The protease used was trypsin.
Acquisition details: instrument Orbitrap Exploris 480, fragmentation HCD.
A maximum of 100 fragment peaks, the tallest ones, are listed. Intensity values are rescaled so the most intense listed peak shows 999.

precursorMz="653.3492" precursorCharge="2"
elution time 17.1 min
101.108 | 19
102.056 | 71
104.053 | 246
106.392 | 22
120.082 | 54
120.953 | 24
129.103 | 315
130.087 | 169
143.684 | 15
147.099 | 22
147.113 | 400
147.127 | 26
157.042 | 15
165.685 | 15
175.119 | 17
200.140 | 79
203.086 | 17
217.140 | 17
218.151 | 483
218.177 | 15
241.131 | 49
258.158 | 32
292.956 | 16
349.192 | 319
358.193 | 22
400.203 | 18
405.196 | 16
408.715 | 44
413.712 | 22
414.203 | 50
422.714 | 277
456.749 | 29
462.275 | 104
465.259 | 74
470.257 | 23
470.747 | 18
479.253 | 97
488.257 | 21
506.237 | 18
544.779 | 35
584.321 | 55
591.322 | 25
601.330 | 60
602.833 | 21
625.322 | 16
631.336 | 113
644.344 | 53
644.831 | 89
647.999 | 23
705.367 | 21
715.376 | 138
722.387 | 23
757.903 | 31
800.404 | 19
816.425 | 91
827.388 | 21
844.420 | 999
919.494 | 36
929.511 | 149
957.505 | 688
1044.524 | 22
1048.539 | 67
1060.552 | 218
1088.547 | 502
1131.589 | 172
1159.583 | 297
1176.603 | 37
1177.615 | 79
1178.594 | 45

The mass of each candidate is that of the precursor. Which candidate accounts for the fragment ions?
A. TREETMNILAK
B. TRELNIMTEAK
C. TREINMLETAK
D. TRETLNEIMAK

Option: D; peptide: TRETLNEIMAK.

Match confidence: 0.99
Fragment annotation:
  844.420 b7
  957.505 b8
  1088.547 b9
  218.151 y2
  147.113 y1
  349.192 y3
  129.103 y1-H2O
  1159.583 b10
  422.714 b7++
  104.053 Imm-M
  1060.552 a9
  1131.589 a10
  130.087 y1-NH3
  929.511 a8
  715.376 b6
  462.275 y4
  479.253 b8++
  816.425 a7
  644.831 prec-NH3++
  200.140 y2-H2O
  102.056 Imm-E
  1048.539 y9
  601.330 b5
  644.344 prec-H2O++
  414.203 b7-NH3++
  241.131 b2-NH3
  919.494 y8
  544.779 b9++
  258.158 b2
  591.322 y5
  413.712 b7-H2O++
  358.193 b6++
  827.388 b7-NH3
  705.367 y6
  101.108 Imm-K
  470.747 b8-NH3++
  203.086 int MA